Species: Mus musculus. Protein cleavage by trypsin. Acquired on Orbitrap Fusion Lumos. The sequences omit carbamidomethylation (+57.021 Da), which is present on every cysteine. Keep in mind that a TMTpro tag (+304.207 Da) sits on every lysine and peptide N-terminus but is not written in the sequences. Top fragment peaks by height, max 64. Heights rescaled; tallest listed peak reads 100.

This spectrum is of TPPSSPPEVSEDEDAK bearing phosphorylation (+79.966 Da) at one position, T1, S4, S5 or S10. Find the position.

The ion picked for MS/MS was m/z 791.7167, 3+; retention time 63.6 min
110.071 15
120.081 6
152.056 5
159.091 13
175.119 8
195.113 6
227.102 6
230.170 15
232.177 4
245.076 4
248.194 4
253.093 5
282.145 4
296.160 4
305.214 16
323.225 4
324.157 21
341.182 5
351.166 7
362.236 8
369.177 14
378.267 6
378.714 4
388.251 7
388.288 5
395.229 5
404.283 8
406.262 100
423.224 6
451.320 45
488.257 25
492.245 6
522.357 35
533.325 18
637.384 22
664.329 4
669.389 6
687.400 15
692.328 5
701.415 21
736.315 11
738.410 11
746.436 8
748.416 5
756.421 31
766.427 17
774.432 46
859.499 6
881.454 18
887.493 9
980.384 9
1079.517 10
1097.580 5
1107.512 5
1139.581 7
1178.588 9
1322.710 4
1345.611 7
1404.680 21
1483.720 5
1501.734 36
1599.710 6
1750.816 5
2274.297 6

For b5 at 774.432, b8 at 1097.580 and y11 at 1599.710, S10 gives a match and placement on S5 gives none. When tested against b4 at 687.400, b5 at 774.432 and y11 at 1599.710, the placement at S10 holds and the placement at S4 does not. On the basis of b1 at 406.262, b4 at 687.400 and b5 at 774.432, the site that fits is S10, not T1. The location is S10: TPPSSPPEVS[Phospho]EDEDAK.

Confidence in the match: confident, 99%
Marked peaks: 195.113 = internal-PP; 227.102 = internal-PE; 245.076 = internal-ED; 282.145 = internal-PPS; 305.214 = whole tag; 324.157 = internal-PPE; 369.177 = internal-PPSS; 378.267 = a1; 406.262 = b1; 423.224 = internal-PPEV; 451.320 = y1; 522.357 = y2; 637.384 = y3; 669.389 = b4-H2O; 687.400 = b4; 746.436 = a5; 748.416 = y4-H2O; 756.421 = b5-H2O; 766.427 = y4; 774.432 = b5; 881.454 = y5; 1079.517 = y7-H3PO4; 1097.580 = b8; 1178.588 = y8-H3PO4; 1404.680 = y10-H3PO4; 1501.734 = y11-H3PO4; 1599.710 = y11